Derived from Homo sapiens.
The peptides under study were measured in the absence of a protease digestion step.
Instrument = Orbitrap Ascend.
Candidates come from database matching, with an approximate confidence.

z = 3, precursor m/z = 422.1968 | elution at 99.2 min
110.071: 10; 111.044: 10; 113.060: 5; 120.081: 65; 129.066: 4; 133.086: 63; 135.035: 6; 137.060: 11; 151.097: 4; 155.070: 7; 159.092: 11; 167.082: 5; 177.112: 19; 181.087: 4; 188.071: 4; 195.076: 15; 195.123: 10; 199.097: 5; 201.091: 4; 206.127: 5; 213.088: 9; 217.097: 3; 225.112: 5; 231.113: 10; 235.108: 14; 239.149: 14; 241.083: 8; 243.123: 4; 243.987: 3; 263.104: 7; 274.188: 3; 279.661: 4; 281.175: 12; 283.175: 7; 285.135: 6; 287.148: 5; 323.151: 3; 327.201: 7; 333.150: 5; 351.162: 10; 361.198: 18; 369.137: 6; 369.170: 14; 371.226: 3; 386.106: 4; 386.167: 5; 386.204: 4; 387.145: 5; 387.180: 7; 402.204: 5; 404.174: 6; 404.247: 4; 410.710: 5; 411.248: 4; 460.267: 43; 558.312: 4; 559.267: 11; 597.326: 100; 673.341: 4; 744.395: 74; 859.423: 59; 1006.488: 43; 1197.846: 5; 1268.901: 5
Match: EEFDFHVRW (prob. 99%)
Modifications: none; Error: +1.0 ppm; Matched intensity: 55%; Bonds covered: 6 of 8; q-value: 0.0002; Source protein: General vesicular transport factor p115 (USO1, O60763); Protein's organism: Homo sapiens; Residues the ladder does not order: R8-W9
Peaks accounted for:
| m/z | ion |
|---|---|
| 110.071 | imm(H) |
| 120.081 | imm(F) |
| 159.092 | imm(W) |
| 235.108 | internal FD-28 |
| 241.083 | b2-18 |
| 263.104 | internal FD |
| 285.135 | internal FH |
| 361.198 | y2 |
| 460.267 | y3 |
| 559.267 | y8-18(2+) |
| 597.326 | y4 |
| 744.395 | y5 |
| 859.423 | y6 |
| 1006.488 | y7 |